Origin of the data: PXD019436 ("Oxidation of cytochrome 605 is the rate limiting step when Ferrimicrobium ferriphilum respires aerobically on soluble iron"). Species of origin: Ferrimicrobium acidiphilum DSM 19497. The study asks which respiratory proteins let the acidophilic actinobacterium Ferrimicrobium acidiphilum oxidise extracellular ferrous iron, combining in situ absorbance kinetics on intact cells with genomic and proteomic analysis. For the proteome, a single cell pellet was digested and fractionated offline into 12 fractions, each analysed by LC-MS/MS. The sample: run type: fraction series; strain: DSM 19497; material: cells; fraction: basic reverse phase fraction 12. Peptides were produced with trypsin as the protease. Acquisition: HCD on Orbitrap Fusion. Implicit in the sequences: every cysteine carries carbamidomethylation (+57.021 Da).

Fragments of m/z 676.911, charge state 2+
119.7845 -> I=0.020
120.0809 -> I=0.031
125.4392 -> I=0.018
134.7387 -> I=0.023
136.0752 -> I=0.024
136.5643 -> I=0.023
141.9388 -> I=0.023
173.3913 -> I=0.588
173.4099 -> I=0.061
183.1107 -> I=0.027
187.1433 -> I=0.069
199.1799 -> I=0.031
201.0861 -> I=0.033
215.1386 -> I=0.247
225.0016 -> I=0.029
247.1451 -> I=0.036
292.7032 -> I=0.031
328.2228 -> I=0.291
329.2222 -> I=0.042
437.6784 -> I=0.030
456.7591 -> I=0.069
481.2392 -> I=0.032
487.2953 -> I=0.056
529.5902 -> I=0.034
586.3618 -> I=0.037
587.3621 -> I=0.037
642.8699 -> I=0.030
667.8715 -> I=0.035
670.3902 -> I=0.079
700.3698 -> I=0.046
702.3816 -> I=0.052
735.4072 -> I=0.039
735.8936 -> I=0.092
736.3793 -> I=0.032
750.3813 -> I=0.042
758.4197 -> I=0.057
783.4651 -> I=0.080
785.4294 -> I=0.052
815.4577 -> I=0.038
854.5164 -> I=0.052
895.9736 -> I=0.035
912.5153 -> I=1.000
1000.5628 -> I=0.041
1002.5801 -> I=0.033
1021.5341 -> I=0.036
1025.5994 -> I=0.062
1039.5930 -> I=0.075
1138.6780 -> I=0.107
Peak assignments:
m/z 187.1433: a2+
m/z 201.0861: int(AE)
m/z 215.1386: b2+
m/z 328.2228: b3+
m/z 456.7591: y8++
m/z 587.3621: y5+
m/z 702.3816: y6+
m/z 815.4577: y7+
m/z 912.5153: y8+
m/z 1025.5994: y9+
m/z 1138.6780: y10+
Call: TLLIPIDVAEIR, confident
Modifications: none | Formula: C62H109N15O18 | Monoisotopic mass: 1351.8075 Da | Explained intensity: 49% | Cleavages seen: 6 of 11 | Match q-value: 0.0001 | Protein match: Putative FAD-linked oxidoreductase (FEAC_22300, A0A0D8FSD0) | Position in protein: 176-187 | Species: Ferrimicrobium acidiphilum | Observed mass: 1351.807 Da | Order not shown by the fragments: T1-L2, V8-R12